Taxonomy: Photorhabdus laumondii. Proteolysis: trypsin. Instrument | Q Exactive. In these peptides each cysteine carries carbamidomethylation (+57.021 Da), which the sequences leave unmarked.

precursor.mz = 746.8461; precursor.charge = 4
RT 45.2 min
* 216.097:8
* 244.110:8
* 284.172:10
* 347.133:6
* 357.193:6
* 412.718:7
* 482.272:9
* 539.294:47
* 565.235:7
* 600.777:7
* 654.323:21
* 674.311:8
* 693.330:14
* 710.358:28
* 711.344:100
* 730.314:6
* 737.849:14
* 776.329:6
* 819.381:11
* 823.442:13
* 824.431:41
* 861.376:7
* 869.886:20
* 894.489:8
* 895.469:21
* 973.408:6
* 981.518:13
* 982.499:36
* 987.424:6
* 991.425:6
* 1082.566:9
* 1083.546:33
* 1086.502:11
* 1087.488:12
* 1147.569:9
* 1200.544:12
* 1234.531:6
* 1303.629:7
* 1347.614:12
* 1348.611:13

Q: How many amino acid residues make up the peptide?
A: Length: 27 residues.

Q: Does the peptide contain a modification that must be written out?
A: Yes. To be listed: deamidation on N22.

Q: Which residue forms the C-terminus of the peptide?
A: The residue is lysine (K).

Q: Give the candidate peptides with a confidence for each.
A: LGWSQYHDVNFYGNGYTSAIGN[Deamidated]GPTHK, very high, 99%

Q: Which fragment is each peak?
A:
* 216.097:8 int(SQ)
* 244.110:8 int(GW)
* 284.172:10 y2
* 347.133:6 unassigned
* 357.193:6 b3
* 412.718:7 y8(2+)
* 482.272:9 y4
* 539.294:47 y5
* 565.235:7 int(WSQY)
* 600.777:7 b10(2+)
* 654.323:21 y6
* 674.311:8 b11(2+)
* 693.330:14 y7-H2O
* 710.358:28 unassigned
* 711.344:100 y7
* 730.314:6 unassigned
* 737.849:14 y15(2+)
* 776.329:6 unassigned
* 819.381:11 y16(2+)
* 823.442:13 unassigned
* 824.431:41 y8
* 861.376:7 b15-NH3(2+)
* 869.886:20 b15(2+)
* 894.489:8 unassigned
* 895.469:21 y9
* 973.408:6 unassigned
* 981.518:13 unassigned
* 982.499:36 y10
* 987.424:6 b8
* 991.425:6 unassigned
* 1082.566:9 unassigned
* 1083.546:33 y11
* 1086.502:11 b9
* 1087.488:12 b9+i
* 1147.569:9 unassigned
* 1200.544:12 b10
* 1234.531:6 unassigned
* 1303.629:7 y13
* 1347.614:12 b11
* 1348.611:13 b11+i

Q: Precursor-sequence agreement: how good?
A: The error is +0.9 ppm, given a calculated m/z of 746.8454.

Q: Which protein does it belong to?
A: Outer membrane protein A (ompA, A0A6L9JDQ2), residues 34 to 60.

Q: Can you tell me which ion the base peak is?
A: That's y7 at m/z 711.344, in other words the last 7 residues (GNGPTHK), charge 1+.